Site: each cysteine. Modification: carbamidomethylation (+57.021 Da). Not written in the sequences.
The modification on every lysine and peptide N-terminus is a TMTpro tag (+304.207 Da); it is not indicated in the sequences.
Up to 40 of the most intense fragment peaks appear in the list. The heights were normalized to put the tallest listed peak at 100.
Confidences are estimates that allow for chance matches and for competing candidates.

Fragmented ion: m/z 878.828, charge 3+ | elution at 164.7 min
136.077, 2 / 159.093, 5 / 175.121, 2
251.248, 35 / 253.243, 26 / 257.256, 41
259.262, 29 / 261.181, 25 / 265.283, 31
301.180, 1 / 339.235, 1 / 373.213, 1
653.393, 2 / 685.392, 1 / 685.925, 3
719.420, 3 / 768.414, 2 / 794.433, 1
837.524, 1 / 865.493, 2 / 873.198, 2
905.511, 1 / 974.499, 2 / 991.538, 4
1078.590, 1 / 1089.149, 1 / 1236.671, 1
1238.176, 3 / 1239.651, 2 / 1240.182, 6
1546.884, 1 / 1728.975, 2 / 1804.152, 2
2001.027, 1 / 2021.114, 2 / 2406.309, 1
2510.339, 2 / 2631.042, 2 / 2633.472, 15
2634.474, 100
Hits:
* IDSVWPFDKVADAMK [probable]
PTMs: only the fixed ones | Formula: C103[13C]21H195N21[15N]6O32S | Theoretical neutral mass: 2633.4709 Da | Order not fixed by the main ion series: I1-V4, P6-D8, K9-A11, A13-K15
What each peak is:
159.093  imm(W)
653.393  y3
685.925  y7(2+)
719.420  b4
768.414  y4
865.493  y10(2+)
905.511  b5
991.538  b12(2+)
2634.474  precursor

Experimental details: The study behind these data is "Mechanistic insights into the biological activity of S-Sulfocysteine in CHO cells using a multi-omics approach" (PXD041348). The sample is from Cricetulus griseus. Experimental condition: run type: fraction series; strain: CHO-K1 GS; material: cells; extract: tryptic peptides, high pH reversed-phase fraction; fraction: fraction 4. The proteins had been digested by trypsin. Measured on timsTOF Pro.